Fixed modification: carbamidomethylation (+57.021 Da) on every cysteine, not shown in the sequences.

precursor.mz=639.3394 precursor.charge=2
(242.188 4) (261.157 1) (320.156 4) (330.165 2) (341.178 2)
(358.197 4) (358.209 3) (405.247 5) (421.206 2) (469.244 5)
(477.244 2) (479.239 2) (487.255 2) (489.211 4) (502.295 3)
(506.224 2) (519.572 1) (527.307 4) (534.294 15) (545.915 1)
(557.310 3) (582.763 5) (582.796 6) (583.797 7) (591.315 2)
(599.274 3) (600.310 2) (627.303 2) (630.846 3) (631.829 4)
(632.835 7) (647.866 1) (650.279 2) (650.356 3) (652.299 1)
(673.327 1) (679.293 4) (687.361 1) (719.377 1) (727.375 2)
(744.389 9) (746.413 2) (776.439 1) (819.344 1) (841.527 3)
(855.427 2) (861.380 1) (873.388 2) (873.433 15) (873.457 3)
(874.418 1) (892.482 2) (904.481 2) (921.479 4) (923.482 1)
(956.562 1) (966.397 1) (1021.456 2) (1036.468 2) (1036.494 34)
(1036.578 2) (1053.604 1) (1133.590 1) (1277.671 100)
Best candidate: LKYEGSIEPNK
Match confidence: 0.99
Close rivals: n/a
Chemical formula: C57H92N14O19
Monoisotopic mass: 1276.6663 Da
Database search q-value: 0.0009
Protein match: TonB-linked outer membrane protein, SusC/RagA family (SAMN05444388_11091, A0A1M5SQC9)
Species: Flavobacterium johnsoniae
Neutral mass: 1276.664 Da
Peptide ends: one end was not made by the enzyme
Peak annotations:
242.188 → b(2)
261.157 → y(2)
330.165 → internal SIE
341.178 → y(3)-NH3
358.209 → y(3)
405.247 → b(3)
421.206 → internal KYE
469.244 → y(4)-H2O
487.255 → y(4)
534.294 → b(4)
582.796 → y(10)^2+
591.315 → b(5)
687.361 → y(6)
727.375 → y(7)-NH3
744.389 → y(7)
855.427 → y(8)-H2O
873.433 → y(8)
1036.494 → y(9)
1277.671 → p

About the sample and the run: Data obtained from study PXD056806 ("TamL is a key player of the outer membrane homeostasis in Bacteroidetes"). Origin (species): Flavobacterium johnsoniae. The sample: medium: CYE medium. Proteolysis was carried out with trypsin. The mass spectrometer used for acquisition was timsTOF Pro.